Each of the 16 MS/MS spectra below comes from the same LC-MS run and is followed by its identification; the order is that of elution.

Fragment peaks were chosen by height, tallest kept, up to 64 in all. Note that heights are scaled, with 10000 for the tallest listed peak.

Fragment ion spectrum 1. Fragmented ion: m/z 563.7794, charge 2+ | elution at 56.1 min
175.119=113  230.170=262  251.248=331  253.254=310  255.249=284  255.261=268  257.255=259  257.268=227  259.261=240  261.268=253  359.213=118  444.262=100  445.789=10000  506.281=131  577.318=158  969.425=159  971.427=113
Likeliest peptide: (+229.16)-EFAQSC(+57.02)R, 90%
Formula: C44[13C]4H76N13[15N]O15S; Backbone bonds with an ion: 4 of 6; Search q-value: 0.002; From protein: IST1 homolog (MGAL_10B034749, A0A8B6EWB6); Precursor neutral mass: 1125.544 Da
Interpreted peaks: 175.119 = y(1) | 230.170 = cleaved tag | 359.213 = b(1) | 506.281 = b(2) | 577.318 = b(3)

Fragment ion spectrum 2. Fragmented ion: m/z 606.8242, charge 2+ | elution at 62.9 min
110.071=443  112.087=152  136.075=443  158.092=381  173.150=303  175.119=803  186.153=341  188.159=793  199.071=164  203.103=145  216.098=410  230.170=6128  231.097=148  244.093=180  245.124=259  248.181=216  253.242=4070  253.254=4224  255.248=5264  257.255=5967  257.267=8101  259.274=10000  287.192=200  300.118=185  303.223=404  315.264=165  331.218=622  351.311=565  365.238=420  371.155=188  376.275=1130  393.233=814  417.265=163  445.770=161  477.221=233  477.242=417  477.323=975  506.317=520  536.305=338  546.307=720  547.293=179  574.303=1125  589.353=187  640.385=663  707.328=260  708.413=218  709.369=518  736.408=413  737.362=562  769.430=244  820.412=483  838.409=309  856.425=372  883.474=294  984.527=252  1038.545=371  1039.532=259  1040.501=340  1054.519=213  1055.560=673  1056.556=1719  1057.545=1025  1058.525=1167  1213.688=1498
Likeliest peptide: (+229.16)-YITESQSR, 90%
Formula: C49[13C]4H86N13[15N]O18; Backbone bonds with an ion: 4 of 7; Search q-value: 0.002; Precursor neutral mass: 1211.634 Da
Interpreted peaks: 112.087 = immonium R-NH3 | 136.075 = immonium Y | 158.092 = y(1)-NH3 | 175.119 = y(1) | 230.170 = cleaved tag | 245.124 = y(2)-NH3 | 365.238 = a(1) | 393.233 = b(1) | 477.242 = y(4) | 506.317 = b(2) | 589.353 = b(3)-H2O | 707.328 = y(6) | 708.413 = a(4) | 736.408 = b(4) | 820.412 = y(7)

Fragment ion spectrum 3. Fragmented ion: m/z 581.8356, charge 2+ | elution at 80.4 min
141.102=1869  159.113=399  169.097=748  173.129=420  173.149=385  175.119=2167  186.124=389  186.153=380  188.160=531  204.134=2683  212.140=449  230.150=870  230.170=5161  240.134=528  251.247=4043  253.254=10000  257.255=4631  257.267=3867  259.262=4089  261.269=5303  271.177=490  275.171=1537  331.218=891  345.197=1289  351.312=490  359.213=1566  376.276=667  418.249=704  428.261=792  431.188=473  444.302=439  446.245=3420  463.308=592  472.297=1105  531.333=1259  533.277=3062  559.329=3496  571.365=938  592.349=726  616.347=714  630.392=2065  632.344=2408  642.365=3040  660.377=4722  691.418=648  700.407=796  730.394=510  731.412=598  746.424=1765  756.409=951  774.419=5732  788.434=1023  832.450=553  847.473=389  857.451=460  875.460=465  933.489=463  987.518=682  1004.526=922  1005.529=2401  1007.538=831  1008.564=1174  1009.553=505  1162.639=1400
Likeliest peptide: (+229.16)-TSDVVGSIR, 90%
Formula: C46[13C]4H88N13[15N]O17; Backbone bonds with an ion: 8 of 8; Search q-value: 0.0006; From protein: Microtubule-associated protein 1 (MGAL_10B001951, A0A8B6FCP0); Precursor neutral mass: 1161.657 Da
Interpreted peaks: 175.119 = y(1) | 230.170 = cleaved tag | 271.177 = y(2)-NH3 | 331.218 = b(1) | 418.249 = b(2) | 533.277 = b(3) | 630.392 = y(6) | 632.344 = b(4) | 731.412 = b(5) | 788.434 = b(6) | 832.450 = y(8) | 847.473 = a(7) | 857.451 = b(7)-H2O | 875.460 = b(7)

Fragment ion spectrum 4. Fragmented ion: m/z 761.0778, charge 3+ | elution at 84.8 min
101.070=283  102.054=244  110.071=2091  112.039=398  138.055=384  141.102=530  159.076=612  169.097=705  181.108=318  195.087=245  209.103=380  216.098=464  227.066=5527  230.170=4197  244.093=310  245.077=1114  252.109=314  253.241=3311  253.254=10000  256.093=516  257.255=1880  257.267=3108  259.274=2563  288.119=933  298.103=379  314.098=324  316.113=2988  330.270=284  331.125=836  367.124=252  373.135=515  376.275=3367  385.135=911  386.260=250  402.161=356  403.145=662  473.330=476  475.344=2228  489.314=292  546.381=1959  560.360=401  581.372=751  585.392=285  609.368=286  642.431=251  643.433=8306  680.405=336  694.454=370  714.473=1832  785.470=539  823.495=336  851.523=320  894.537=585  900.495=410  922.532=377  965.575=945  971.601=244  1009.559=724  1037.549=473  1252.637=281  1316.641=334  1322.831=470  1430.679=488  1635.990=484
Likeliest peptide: (+42.01)-SDASQDAELK(+229.16)GGHAPAVK(+229.16), 99%
Formula: C92[13C]8H163N25[15N]2O33; Backbone bonds with an ion: 12 of 17; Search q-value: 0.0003; From protein: Death-associated protein 1 (MGAL_10B084403, A0A8B6H151); Precursor neutral mass: 2280.212 Da
Interpreted peaks: 101.070 = immonium Q | 102.054 = a(1) | 110.071 = immonium H | 141.102 = internal AP-CO | 159.076 = internal AS | 169.097 = internal AP | 181.108 = internal HA-CO | 195.087 = internal GH | 209.103 = internal HA | 216.098 = internal SQ | 227.066 = b(2)-H2O | 230.170 = cleaved tag | 244.093 = internal QD | 245.077 = b(2) | 252.109 = internal GGH | 288.119 = a(3) | 298.103 = b(3)-H2O | 316.113 = b(3) | 331.125 = internal SQD | 376.275 = y(1) | 385.135 = b(4)-H2O | 402.161 = internal DASQ | 403.145 = b(4) | 475.344 = y(2) | 546.381 = y(3) | 585.392 = internal LK(+229.16)GG | 609.368 = internal K(+229.16)GGH | 643.433 = y(4) | 714.473 = y(5) | 851.523 = y(6) | 965.575 = y(8) | 1316.641 = b(10) | 1322.831 = y(9) | 1635.990 = y(12)

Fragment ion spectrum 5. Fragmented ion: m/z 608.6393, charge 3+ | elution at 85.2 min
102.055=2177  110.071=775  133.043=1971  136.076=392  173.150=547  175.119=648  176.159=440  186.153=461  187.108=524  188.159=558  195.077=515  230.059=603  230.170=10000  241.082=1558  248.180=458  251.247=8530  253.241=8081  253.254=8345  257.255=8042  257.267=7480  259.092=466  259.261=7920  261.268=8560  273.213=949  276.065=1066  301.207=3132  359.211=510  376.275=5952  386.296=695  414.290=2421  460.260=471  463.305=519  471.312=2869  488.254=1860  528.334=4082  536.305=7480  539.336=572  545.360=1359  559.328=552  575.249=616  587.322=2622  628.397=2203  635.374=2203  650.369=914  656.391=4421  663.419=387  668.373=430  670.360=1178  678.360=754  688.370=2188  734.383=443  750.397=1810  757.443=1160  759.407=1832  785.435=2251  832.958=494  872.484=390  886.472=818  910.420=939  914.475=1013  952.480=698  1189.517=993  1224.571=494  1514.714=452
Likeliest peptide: (+229.16)-AIGGQEEC(+57.02)DVC(+57.02)K(+229.16), 99%
Formula: C69[13C]8H128N18[15N]2O26S2; Backbone bonds with an ion: 11 of 11; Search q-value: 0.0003; From protein: Saposin (MGAL_10B011361, A0A8B6D0W8); Precursor neutral mass: 1822.896 Da
Interpreted peaks: 102.055 = immonium E | 133.043 = immonium C(cam) | 230.170 = cleaved tag | 273.213 = a(1) | 301.207 = b(1) | 376.275 = y(1) | 386.296 = a(2) | 414.290 = b(2) | 471.312 = b(3) | 528.334 = b(4) | 536.305 = y(2) | 628.397 = a(5) | 635.374 = y(3) | 656.391 = b(5) | 750.397 = y(4) | 757.443 = a(6) | 785.435 = b(6) | 914.475 = b(7)

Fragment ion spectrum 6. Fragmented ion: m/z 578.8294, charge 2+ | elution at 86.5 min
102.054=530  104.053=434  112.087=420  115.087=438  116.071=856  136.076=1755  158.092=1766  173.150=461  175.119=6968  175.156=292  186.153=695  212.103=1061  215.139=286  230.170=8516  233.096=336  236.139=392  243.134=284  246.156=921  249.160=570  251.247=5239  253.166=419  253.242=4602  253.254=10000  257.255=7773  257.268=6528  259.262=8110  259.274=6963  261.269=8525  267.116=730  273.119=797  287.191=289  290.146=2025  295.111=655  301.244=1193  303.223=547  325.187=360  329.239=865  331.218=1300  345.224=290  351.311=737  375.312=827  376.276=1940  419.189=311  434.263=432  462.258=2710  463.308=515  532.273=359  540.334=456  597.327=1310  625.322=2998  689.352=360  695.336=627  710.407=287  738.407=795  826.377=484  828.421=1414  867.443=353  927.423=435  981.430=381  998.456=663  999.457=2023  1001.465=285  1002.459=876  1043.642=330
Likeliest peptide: (+229.16)-VPNIEEAR, 90%
Formula: C47[13C]4H86N13[15N]O16; Backbone bonds with an ion: 4 of 7; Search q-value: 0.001; From protein: Meiosis arrest female protein 1 (MGAL_10B078177, A0A8B6BZZ3); Precursor neutral mass: 1155.644 Da
Interpreted peaks: 102.054 = immonium E | 112.087 = immonium R-NH3 | 158.092 = y(1)-NH3 | 175.119 = y(1) | 230.170 = cleaved tag | 246.156 = y(2) | 301.244 = a(1) | 329.239 = b(1) | 540.334 = b(3) | 828.421 = y(7)
Probably mixed in: (+229.16)-TMYLEDR, charge 2, m/z 578.80; its peaks: 290.146 = y(2) | 419.189 = y(3) | 462.258 = b(2) | 532.273 = y(4) | 625.322 = b(3) | 695.336 = y(5) | 738.407 = b(4) | 826.377 = y(6) | 867.443 = b(5)

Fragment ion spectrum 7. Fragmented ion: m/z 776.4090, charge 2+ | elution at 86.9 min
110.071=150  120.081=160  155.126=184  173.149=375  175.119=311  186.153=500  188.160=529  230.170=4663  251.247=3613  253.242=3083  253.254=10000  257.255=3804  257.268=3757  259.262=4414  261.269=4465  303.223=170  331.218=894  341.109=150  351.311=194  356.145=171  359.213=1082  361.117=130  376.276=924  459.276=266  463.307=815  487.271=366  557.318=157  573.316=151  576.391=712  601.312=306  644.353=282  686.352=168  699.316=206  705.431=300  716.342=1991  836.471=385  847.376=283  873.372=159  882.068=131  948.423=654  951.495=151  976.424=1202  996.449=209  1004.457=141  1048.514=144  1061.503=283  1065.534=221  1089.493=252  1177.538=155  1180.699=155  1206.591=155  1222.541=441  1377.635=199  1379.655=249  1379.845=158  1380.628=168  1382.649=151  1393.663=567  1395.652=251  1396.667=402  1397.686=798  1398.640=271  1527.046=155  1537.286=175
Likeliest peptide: (+229.16)-EQNDMELSK(+229.16), 99%
Formula: C59[13C]8H112N14[15N]2O23S; Backbone bonds with an ion: 8 of 8; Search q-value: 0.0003; From protein: Major vault protein (MGAL_10B062589, A0A8B6C847); Precursor neutral mass: 1550.803 Da
Interpreted peaks: 230.170 = cleaved tag | 331.218 = a(1) | 359.213 = b(1) | 376.276 = y(1) | 459.276 = a(2) | 463.307 = y(2) | 487.271 = b(2) | 573.316 = a(3) | 576.391 = y(3) | 601.312 = b(3) | 699.316 = b(4)-NH3 | 705.431 = y(4) | 716.342 = b(4) | 836.471 = y(5) | 847.376 = b(5) | 948.423 = a(6) | 951.495 = y(6) | 976.424 = b(6) | 1048.514 = y(7)-NH3 | 1065.534 = y(7) | 1089.493 = b(7)

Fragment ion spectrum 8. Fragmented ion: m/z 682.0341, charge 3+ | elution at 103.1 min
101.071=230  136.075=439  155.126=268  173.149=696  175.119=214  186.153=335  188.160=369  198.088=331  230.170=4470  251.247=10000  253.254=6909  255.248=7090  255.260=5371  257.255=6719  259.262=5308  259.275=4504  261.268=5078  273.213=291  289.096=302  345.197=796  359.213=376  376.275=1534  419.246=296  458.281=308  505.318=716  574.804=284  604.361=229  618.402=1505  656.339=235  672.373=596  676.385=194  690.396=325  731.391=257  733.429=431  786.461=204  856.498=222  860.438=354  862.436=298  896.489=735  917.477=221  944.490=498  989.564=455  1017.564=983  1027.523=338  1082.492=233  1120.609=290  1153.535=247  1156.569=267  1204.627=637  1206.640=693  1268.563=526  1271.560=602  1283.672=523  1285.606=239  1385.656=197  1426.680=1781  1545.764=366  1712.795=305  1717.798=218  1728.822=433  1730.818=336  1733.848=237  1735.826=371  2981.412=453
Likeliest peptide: (+229.16)-DGK(+229.16)EEMYDLEK(+229.16), 90%
Formula: C81[13C]12H149N16[15N]3O29S; Backbone bonds with an ion: 9 of 10; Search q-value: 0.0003; From protein: Glycine hydroxymethyltransferase (MGAL_10B065489, A0A8B6D9L9); Precursor neutral mass: 2043.080 Da
Interpreted peaks: 136.075 = immonium Y | 230.170 = cleaved tag | 345.197 = b(1) | 376.275 = y(1) | 505.318 = y(2) | 574.804 = b(6)^2+ | 618.402 = y(3) | 656.339 = b(7)^2+ | 733.429 = y(4) | 896.489 = y(5) | 989.564 = a(5) | 1017.564 = b(5) | 1027.523 = y(6) | 1156.569 = y(7) | 1285.606 = y(8) | 1426.680 = b(8)

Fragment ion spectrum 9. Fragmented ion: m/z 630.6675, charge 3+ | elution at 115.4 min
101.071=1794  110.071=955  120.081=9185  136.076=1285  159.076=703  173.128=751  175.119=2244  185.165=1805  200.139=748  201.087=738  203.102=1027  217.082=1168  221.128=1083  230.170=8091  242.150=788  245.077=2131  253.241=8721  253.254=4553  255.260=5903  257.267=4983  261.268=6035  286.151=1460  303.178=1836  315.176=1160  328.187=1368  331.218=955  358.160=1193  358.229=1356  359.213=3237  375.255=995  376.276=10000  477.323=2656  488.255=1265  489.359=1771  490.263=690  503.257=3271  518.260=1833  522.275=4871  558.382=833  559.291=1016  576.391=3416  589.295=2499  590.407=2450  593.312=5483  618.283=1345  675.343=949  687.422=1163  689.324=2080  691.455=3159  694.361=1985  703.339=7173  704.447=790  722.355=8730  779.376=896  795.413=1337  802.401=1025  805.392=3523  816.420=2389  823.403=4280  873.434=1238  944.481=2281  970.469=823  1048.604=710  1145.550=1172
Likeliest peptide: (+229.16)-EYAETFTDQSIK(+229.16), 99%
Formula: C79[13C]8H134N16[15N]2O28; Backbone bonds with an ion: 10 of 11; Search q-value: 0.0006; From protein: Hypoxia up-regulated protein 1 (MGAL_10B092176A, A0A8B6D4X4); Precursor neutral mass: 1888.981 Da
Interpreted peaks: 101.071 = immonium Q | 120.081 = immonium F | 136.076 = immonium Y | 230.170 = cleaved tag | 331.218 = a(1) | 359.213 = b(1) | 376.276 = y(1) | 489.359 = y(2) | 522.275 = b(2) | 558.382 = y(3)-H2O | 576.391 = y(3) | 593.312 = b(3) | 687.422 = y(4)-NH3 | 694.361 = a(4) | 704.447 = y(4) | 722.355 = b(4) | 795.413 = a(5) | 805.392 = b(5)-H2O | 823.403 = b(5) | 970.469 = b(6)
Probably mixed in: (+229.16)-QC(+57.02)ANLQAAIADAEQR, charge 3, m/z 629.99; its peaks: 175.119 = y(1) | 303.178 = y(2) | 503.257 = y(4) | 518.260 = b(2) | 589.295 = b(3) | 618.283 = y(5) | 689.324 = y(6) | 703.339 = b(4) | 802.401 = y(7) | 816.420 = b(5) | 944.481 = b(6)

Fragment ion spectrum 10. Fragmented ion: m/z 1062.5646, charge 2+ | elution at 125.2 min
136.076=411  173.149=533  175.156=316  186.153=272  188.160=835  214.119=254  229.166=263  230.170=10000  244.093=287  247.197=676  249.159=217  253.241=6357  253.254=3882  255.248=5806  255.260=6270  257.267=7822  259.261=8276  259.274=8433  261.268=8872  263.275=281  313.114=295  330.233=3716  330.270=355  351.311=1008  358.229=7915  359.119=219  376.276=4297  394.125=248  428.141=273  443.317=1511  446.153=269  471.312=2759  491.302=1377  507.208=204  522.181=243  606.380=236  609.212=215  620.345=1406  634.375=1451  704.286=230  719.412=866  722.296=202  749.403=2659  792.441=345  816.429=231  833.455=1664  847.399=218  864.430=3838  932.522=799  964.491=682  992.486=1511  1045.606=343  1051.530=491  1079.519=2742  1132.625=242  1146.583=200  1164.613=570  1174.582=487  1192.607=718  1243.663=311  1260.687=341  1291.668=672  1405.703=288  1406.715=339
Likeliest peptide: (+229.16)-QIYDDQSLVNVEDK(+229.16), 99%
Formula: C87[13C]8H152N20[15N]2O32; Backbone bonds with an ion: 13 of 13; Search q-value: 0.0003; From protein: phosphoenolpyruvate mutase (MGAL_10B037203, A0A8B6HP01); Precursor neutral mass: 2123.115 Da
Interpreted peaks: 136.076 = immonium Y | 230.170 = cleaved tag | 330.233 = a(1) | 358.229 = b(1) | 359.119 = internal DDQ | 376.276 = y(1) | 394.125 = internal YDD | 443.317 = a(2) | 446.153 = internal DDQS | 471.312 = b(2) | 491.302 = y(2) | 507.208 = internal IYDD | 522.181 = internal YDDQ | 606.380 = a(3) | 620.345 = y(3) | 634.375 = b(3) | 719.412 = y(4) | 749.403 = b(4) | 816.429 = y(5)-NH3 | 833.455 = y(5) | 847.399 = b(5)-NH3 | 864.430 = b(5) | 932.522 = y(6) | 964.491 = a(6) | 992.486 = b(6) | 1045.606 = y(7) | 1051.530 = a(7) | 1079.519 = b(7) | 1164.613 = a(8) | 1174.582 = b(8)-H2O | 1192.607 = b(8) | 1243.663 = y(9)-NH3 | 1260.687 = y(9) | 1291.668 = b(9) | 1405.703 = b(10) | 1406.715 = b(10) iso1

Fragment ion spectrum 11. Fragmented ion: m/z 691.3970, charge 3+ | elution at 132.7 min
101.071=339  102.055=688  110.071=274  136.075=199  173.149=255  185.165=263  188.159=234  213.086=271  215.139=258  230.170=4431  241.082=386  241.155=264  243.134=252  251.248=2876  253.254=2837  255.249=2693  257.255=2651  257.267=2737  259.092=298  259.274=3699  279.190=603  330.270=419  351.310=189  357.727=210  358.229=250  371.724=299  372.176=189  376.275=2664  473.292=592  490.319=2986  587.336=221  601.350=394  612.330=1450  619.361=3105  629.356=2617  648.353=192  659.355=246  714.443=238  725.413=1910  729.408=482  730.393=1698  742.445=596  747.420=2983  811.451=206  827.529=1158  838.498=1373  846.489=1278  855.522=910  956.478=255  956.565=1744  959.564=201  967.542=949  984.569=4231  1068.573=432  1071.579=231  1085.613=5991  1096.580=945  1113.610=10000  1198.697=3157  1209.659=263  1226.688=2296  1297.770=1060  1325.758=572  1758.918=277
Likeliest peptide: (+229.16)-QRDLIEELVQENK(+229.16), 99%
Formula: C84[13C]8H156N22[15N]2O29; Backbone bonds with an ion: 11 of 12; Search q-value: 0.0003; From protein: Vitellogenin (MGAL_10B083961, A0A8B6F3S5); Precursor neutral mass: 2071.169 Da
Interpreted peaks: 101.071 = immonium Q | 102.055 = immonium E | 215.139 = internal IE-CO | 230.170 = cleaved tag | 241.082 = internal EE-H2O | 243.134 = internal IE | 259.092 = internal EE | 358.229 = b(1) | 371.724 = b(4)^2+ | 372.176 = internal IEE | 376.275 = y(1) | 473.292 = y(2)-NH3 | 490.319 = y(2) | 601.350 = y(3)-H2O | 612.330 = b(3)-NH3 | 619.361 = y(3) | 629.356 = b(3) | 714.443 = a(4) | 725.413 = b(4)-NH3 | 729.408 = y(4)-H2O | 730.393 = y(4)-NH3 | 742.445 = b(4) | 747.420 = y(4) | 827.529 = a(5) | 838.498 = b(5)-NH3 | 846.489 = y(5) | 855.522 = b(5) | 959.564 = y(6) | 967.542 = b(6)-NH3 | 984.569 = b(6) | 1071.579 = y(7)-NH3 | 1085.613 = a(7) | 1096.580 = b(7)-NH3 | 1113.610 = b(7) | 1198.697 = a(8) | 1209.659 = b(8)-NH3 | 1226.688 = b(8) | 1297.770 = a(9) | 1325.758 = b(9)

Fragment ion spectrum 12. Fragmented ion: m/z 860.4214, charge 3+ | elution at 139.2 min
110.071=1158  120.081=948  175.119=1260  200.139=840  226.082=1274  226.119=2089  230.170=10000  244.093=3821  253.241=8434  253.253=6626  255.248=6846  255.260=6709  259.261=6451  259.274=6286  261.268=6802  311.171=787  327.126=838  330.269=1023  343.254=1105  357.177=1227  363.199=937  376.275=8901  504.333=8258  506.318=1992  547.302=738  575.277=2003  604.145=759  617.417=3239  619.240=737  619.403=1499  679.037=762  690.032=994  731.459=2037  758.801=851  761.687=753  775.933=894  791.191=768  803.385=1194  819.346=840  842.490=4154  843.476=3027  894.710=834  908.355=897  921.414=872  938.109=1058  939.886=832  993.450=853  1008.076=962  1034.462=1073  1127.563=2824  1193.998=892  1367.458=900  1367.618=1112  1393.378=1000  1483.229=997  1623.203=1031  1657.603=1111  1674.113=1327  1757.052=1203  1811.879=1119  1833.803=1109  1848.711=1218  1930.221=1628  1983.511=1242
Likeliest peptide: (+229.16)-IYLGNTEEMGDPQVEVPDTSR, 90%
Formula: C107[13C]4H176N27[15N]O40S; Backbone bonds with an ion: 8 of 20; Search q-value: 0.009; From protein: CD80-like immunoglobulin C2-set domain-containing protein (MGAL_10B046992, A0A8B6GVE1); Precursor neutral mass: 2578.242 Da
Interpreted peaks: 175.119 = y(1) | 230.170 = cleaved tag | 343.254 = b(1) | 363.199 = y(3) | 506.318 = b(2) | 575.277 = y(5) | 619.403 = b(3) | 803.385 = y(7) | 1127.563 = y(10)

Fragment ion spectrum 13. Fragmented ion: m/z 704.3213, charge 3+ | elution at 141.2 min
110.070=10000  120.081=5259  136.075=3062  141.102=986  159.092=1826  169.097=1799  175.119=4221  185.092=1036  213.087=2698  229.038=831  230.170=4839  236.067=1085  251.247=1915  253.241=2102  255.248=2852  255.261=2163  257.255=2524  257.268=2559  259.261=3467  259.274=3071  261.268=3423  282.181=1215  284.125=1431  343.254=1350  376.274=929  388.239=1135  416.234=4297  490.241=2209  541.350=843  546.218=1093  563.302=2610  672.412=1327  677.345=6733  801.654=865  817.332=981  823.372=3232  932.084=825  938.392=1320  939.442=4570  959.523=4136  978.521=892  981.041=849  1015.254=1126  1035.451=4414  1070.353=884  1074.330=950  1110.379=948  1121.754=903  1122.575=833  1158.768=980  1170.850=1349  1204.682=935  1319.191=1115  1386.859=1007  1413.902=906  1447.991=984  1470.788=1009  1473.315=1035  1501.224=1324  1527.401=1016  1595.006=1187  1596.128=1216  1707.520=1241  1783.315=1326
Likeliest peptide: (+229.16)-GEFNFDHPDAFDWER, 99%
Formula: C94[13C]4H128N23[15N]O29; Backbone bonds with an ion: 9 of 14; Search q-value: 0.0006; From protein: uridine/cytidine kinase (MGAL_10B001679, A0A8B6D1P7); Precursor neutral mass: 2109.942 Da
Interpreted peaks: 110.070 = immonium H | 120.081 = immonium F | 159.092 = immonium W | 175.119 = y(1) | 230.170 = cleaved tag | 284.125 = internal PDA | 388.239 = a(2) | 416.234 = b(2) | 490.241 = y(3) | 546.218 = internal PDAFD | 563.302 = b(3) | 677.345 = b(4) | 823.372 = y(6) | 938.392 = y(7) | 939.442 = b(6) | 1035.451 = y(8)

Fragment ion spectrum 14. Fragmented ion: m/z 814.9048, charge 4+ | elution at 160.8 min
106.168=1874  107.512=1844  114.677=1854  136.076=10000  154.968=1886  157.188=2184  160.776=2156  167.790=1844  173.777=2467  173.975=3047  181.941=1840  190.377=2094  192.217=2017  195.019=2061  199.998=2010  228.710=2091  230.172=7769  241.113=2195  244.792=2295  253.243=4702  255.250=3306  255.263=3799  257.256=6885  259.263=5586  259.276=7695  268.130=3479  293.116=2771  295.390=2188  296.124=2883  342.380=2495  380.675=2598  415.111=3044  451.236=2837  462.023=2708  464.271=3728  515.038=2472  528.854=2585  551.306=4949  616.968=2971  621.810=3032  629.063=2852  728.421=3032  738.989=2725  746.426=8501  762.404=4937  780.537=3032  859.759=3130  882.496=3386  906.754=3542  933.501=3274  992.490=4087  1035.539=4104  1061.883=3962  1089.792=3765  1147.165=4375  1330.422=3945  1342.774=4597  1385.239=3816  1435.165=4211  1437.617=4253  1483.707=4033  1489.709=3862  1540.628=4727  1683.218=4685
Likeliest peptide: (+229.16)-AYSPNTEYVYEYEAQLATGMPEGSK(+229.16), 90%
Formula: C140[13C]8H220N30[15N]2O48S; Backbone bonds with an ion: 6 of 24; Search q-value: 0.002; From protein: Vitellogenin (MGAL_10B083961, A0A8B6F3S5); Precursor neutral mass: 3255.590 Da
Interpreted peaks: 136.076 = immonium Y | 230.172 = cleaved tag | 464.271 = b(2) | 551.306 = b(3) | 728.421 = y(5)-H2O | 746.426 = y(5) | 762.404 = b(5) | 992.490 = b(7) | 1035.539 = y(8)

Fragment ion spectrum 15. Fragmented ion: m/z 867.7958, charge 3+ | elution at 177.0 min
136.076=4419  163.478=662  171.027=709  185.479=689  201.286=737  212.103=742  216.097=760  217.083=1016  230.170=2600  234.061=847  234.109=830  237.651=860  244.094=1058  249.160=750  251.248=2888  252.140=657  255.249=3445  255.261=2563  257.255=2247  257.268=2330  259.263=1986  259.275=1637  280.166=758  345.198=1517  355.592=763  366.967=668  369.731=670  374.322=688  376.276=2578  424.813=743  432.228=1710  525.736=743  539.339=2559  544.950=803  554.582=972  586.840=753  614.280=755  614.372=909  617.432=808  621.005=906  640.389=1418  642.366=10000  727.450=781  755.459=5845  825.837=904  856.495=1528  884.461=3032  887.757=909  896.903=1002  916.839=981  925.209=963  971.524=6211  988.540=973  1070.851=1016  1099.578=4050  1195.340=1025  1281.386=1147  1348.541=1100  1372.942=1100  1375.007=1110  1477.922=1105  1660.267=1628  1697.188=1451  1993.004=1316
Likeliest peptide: (+229.16)-DSPLLTDQYLQTIEDTYK(+229.16), 99%
Formula: C111[13C]8H187N23[15N]2O39; Backbone bonds with an ion: 11 of 17; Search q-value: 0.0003; From protein: NADH dehydrogenase (Ubiquinone) 1 alpha subcomplex subunit 10 (MGAL_10B001464, A0A8B6EMD6); Precursor neutral mass: 2600.366 Da
Interpreted peaks: 136.076 = immonium Y | 216.097 = internal DQ-CO | 217.083 = internal TD | 230.170 = cleaved tag | 244.094 = internal DQ | 345.198 = b(1) | 376.276 = y(1) | 432.228 = b(2) | 539.339 = y(2) | 614.372 = a(4) | 640.389 = y(3) | 642.366 = b(4) | 727.450 = a(5) | 755.459 = b(5) | 856.495 = b(6) | 884.461 = y(5) | 971.524 = b(7) | 1099.578 = b(8)

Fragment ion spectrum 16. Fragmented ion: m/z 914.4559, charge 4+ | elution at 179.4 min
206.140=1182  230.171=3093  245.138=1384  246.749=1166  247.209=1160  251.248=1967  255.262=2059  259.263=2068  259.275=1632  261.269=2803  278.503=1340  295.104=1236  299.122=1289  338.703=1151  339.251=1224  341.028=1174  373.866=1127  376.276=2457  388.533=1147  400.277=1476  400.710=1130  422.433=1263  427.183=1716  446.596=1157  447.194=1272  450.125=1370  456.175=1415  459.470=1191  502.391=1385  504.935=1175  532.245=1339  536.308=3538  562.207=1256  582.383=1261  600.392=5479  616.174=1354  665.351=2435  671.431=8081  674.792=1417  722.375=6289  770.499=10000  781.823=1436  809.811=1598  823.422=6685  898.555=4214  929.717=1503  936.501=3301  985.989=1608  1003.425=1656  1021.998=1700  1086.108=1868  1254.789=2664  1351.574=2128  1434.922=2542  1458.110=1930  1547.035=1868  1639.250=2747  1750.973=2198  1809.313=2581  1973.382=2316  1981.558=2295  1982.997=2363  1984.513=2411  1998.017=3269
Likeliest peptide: (+229.16)-GILSAVQNSMDDLTQDQTVQETDITGEC(+57.02)K(+229.16), 90%
Formula: C145[13C]8H254N38[15N]2O58S2; Backbone bonds with an ion: 11 of 28; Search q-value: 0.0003; Precursor neutral mass: 3653.794 Da
Interpreted peaks: 230.171 = cleaved tag | 376.276 = y(1) | 400.277 = b(2) | 536.308 = y(2) | 582.383 = b(4)-H2O | 600.392 = b(4) | 665.351 = y(3) | 671.431 = b(5) | 722.375 = y(4) | 770.499 = b(6) | 823.422 = y(5) | 898.555 = b(7) | 936.501 = y(6)

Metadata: The analysed material came from Mytilus galloprovincialis. Sample details: material: oocytes; multiplexed conditions: seawater control, DMSO 1.5 M, ethylene glycol 1.5 M, each cryoprotectant with flash freezing or monitored slow freezing; fraction: 3. The peptides come from proteins digested with trypsin. MS used: LTQ Orbitrap Elite.